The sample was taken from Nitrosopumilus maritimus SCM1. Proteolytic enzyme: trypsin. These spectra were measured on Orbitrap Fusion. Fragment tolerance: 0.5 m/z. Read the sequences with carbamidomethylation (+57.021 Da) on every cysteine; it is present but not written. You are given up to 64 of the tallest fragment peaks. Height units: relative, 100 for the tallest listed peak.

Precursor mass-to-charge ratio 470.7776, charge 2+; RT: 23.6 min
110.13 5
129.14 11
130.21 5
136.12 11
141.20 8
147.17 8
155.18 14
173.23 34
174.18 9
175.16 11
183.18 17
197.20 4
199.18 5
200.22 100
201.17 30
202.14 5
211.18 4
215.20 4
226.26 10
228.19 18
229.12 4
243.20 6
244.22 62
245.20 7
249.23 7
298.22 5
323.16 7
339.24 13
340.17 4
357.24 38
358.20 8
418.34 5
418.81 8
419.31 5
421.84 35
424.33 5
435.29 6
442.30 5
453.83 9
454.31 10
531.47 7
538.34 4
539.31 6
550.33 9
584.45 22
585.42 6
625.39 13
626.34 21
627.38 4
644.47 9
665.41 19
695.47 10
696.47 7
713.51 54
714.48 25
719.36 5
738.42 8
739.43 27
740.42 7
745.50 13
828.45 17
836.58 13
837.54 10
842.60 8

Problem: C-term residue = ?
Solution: Lysine, written K.

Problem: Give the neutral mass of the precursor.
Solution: (m/z − 1.00728) × 2 = 939.541 Da.

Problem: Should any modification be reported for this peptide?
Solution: Modifications to report: none.

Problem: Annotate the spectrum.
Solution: 129.14: y1-18; 147.17: y1; 200.22: a2; 211.18: b2-17; 226.26: y2-18; 228.19: b2; 244.22: y2; 339.24: b3-18; 357.24: b3 or y3; 442.30: a4; 454.31: y4-17; 584.45: y5; 585.42: y5 isotope; 695.47: y6-18; 713.51: y6; 714.48: y6 isotope

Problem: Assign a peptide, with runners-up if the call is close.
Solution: NIELNIPK
Match probability: 0.99

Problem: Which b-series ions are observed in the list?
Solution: b2.

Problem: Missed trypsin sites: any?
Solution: Missed sites: 0.